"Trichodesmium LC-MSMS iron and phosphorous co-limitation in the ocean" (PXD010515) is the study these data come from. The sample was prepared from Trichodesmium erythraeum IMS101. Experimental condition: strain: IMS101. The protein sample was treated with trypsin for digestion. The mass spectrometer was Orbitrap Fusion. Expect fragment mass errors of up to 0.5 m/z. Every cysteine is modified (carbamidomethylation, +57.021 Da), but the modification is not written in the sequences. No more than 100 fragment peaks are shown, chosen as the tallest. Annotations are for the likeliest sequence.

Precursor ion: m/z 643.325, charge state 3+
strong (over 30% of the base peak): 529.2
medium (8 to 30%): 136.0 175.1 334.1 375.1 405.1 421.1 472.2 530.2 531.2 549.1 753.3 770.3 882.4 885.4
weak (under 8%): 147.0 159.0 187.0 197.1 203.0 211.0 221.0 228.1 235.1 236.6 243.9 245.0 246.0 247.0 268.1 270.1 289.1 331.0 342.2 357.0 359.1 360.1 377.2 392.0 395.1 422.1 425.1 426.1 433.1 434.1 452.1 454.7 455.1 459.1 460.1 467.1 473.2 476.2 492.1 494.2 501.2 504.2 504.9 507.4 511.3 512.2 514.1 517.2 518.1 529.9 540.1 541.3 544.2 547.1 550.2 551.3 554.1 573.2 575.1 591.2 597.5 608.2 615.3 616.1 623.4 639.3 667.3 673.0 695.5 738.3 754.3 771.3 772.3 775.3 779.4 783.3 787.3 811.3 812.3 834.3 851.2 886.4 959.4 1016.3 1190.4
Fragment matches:
175.1  y1
375.1  y3
472.2  y4
529.2  y5
770.3  y7
885.4  y8
1190.4  y11
221.0  b2
334.1  b3
433.1  b4
504.2  b5
667.3  b6
738.3  b7
511.3  y5-H2O
753.3  y7-NH3
203.0  b2-H2O
405.1  a4
136.0  imm. Y
473.2  y4 M+1
754.3  y7-NH3 M+1
771.3  y7 M+1
886.4  y8 M+1
ID: YGLVAYASSMDQIGPLSR
Est. probability: 0.99
Mods: none | Calculated mass: 1926.9509 Da | Intensity explained: 41% | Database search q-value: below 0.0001 | Protein: Glutamyl-tRNA(Gln) amidotransferase subunit A (gatA, Q113L8) | Residues: 197-214 | Organism: Trichodesmium erythraeum | Precursor neutral mass: 1926.953 Da | Order not fixed by the main ion series: Y1-G2, S8-M10, Q12-I13, L16-S17